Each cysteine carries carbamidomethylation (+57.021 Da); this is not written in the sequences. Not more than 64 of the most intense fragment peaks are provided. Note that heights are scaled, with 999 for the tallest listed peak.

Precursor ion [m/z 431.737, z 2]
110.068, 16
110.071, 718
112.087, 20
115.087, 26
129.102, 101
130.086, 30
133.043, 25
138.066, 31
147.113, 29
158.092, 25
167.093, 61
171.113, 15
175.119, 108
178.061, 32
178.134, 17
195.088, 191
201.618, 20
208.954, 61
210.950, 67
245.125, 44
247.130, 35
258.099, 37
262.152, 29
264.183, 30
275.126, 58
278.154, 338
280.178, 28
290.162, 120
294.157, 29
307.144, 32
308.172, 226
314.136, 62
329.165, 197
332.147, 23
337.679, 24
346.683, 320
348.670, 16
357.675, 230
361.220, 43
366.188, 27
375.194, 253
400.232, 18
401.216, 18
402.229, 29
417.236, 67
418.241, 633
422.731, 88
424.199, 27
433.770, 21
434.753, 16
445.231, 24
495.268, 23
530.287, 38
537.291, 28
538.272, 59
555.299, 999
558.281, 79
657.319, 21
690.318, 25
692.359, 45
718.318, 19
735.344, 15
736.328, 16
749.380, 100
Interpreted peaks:
m/z 110.071: immonium H
m/z 112.087: immonium R-NH3
m/z 158.092: y1-NH3
m/z 167.093: internal GH-CO
m/z 171.113: b2
m/z 175.119: y1
m/z 195.088: internal GH
m/z 245.125: y2-NH3
m/z 247.130: internal HH-CO
m/z 262.152: y2
m/z 275.126: internal HH
m/z 278.154: y5 2+
m/z 280.178: a3
m/z 290.162: b3-H2O
m/z 294.157: internal HGV
m/z 308.172: b3
m/z 332.147: internal GHH
m/z 337.679: y6-H2O 2+
m/z 346.683: y6 2+
m/z 361.220: y3
m/z 366.188: y7-H2O 2+
m/z 375.194: y7 2+
m/z 400.232: y4-H2O
m/z 401.216: y4-NH3
m/z 417.236: a4
m/z 418.241: y4
m/z 422.731: precursor-H2O 2+
m/z 445.231: b4
m/z 537.291: y5-H2O
m/z 538.272: y5-NH3
m/z 555.299: y5
m/z 692.359: y6
m/z 749.380: y7
Peptide matches:
- IGHHGVSR (99%)
Formula: C36H59N15O10
Bonds covered: 7 of 7
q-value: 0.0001
Protein match: M24 family metallopeptidase (GQ588_08290, A0A857DJI8)
Location: 182-189
Residues the ladder does not order: none

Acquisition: The origin of the sample is Dehalobacter restrictus. The protease used was trypsin. Acquired on Orbitrap Exploris 480 with HCD.